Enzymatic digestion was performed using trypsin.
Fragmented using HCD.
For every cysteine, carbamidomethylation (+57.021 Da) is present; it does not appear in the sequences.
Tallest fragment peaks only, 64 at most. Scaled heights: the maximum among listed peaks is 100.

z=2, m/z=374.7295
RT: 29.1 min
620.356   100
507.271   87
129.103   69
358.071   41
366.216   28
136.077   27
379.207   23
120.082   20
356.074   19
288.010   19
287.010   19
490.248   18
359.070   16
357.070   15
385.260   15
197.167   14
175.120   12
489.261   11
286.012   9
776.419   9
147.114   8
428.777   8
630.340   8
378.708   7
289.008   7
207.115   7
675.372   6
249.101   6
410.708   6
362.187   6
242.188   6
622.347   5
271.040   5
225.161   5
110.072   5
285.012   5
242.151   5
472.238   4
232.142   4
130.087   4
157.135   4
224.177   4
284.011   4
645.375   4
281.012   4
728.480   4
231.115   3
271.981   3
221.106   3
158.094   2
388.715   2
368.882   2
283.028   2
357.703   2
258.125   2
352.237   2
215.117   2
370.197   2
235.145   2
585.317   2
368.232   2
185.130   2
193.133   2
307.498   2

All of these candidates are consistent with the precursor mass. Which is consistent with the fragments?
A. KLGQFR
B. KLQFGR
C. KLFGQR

Answer: B (KLQFGR).

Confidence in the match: 99%
Marked peaks: 120.082 [immonium F] | 158.094 [y1-NH3] | 175.120 [y1] | 215.117 [y2-NH3] | 224.177 [b2-H2O] | 225.161 [b2-NH3] | 232.142 [y2] | 242.151 [internal LQ] | 242.188 [b2] | 352.237 [b3-H2O] | 362.187 [y3-NH3] | 366.216 [parent-NH3(2+)] | 379.207 [y3] | 489.261 [y4-H2O] | 490.248 [y4-NH3] | 507.271 [y4] | 620.356 [y5]